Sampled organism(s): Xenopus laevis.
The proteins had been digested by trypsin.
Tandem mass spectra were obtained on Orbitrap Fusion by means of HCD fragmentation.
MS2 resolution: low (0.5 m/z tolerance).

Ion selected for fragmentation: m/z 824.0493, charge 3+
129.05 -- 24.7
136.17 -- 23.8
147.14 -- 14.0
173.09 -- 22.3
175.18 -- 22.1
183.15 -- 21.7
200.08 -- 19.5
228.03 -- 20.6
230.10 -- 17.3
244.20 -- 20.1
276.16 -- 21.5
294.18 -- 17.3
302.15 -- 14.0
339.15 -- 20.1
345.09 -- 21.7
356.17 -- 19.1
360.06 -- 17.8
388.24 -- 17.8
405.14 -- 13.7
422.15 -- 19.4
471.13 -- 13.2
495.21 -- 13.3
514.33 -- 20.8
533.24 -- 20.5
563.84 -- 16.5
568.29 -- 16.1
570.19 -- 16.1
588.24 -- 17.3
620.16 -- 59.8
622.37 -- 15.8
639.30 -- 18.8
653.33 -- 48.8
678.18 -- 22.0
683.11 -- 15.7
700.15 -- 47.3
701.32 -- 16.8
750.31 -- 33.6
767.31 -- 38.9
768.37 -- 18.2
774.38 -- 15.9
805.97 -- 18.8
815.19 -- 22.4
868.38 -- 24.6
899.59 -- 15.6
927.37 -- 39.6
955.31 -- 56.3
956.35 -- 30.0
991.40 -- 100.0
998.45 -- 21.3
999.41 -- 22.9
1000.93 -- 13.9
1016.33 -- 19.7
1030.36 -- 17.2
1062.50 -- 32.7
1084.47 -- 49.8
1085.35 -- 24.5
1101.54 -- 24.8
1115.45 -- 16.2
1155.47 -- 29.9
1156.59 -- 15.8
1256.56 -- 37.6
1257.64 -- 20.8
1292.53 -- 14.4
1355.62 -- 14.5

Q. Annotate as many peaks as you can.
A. y1 (175.18), y2 (276.16), y3 (405.14), y4 (533.24), y5 (620.16), y6 (767.31), y7 (868.38), y8 (955.31), y9 (1084.47), y10 (1155.47), y11 (1256.56), y12 (1355.62), y12^2+ (678.18), b4 (345.09), b7 (700.15), b11 (1016.33), b12 (1115.45), y6-17 (750.31), b6-17 (570.19), b11-18 (998.45), a3 (230.10), y19^2+ or b11-17 (999.41), b7 isotope (701.32), y6 isotope (768.37), y8 isotope (956.35), y9 isotope (1085.35), y10 isotope (1156.59), y11 isotope (1257.64)

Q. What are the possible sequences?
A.
#1 AADSQNIGDSGVVTAESTFSQETR (99%)